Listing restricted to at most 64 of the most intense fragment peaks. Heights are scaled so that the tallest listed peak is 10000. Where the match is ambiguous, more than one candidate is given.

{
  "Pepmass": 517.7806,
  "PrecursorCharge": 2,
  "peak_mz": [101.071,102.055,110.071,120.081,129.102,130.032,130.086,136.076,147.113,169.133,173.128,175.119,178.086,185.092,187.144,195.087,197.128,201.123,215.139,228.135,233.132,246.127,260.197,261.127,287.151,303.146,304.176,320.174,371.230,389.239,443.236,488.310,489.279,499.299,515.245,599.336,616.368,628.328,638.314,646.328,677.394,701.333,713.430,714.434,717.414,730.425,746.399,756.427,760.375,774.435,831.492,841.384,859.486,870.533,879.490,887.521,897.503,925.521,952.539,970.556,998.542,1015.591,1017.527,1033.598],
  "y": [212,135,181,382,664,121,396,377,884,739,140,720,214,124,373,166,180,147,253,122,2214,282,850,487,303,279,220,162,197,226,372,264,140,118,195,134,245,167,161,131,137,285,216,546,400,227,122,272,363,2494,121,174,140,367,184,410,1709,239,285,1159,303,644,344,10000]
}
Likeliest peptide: M[Oxidation]LGTQVEIK
Match probability: 99%
Modified residues: oxidation on M1
Elemental formula: C44H79N11O15S
Monoisotopic mass: 1033.5478 Da
Bonds covered: 8 of 8
Neutral mass: 1033.547 Da
Termini: one end was not made by the enzyme
Order not fixed by the main ion series: none
Peak identities: 101.071 (imm Q), 102.055 (imm E), 129.102 (y1-H2O), 130.086 (y1-NH3), 147.113 (y1), 197.128 (b2-CH4SO), 233.132 (a2), 260.197 (y2), 261.127 (b2), 371.230 (y3-H2O), 389.239 (y3), 488.310 (y4), 599.336 (y5-NH3), 616.368 (y5), 646.328 (b6), 717.414 (y6), 756.427 (y7-H2O), 774.435 (y7), 887.521 (y8)

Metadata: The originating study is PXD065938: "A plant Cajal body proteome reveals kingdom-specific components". This sample is of Nicotiana benthamiana origin. Experimental condition: material: leaf nuclear fractions and isolated Cajal bodies; extract: fluorescence-activated sorted nuclei and particles, crosslink reversed; method: label-free, Orbitrap Exploris 480, top20 HCD; pooled peak list. For digestion, trypsin was used. Fragments with a clear isotope pattern were recalculated as singly charged ions.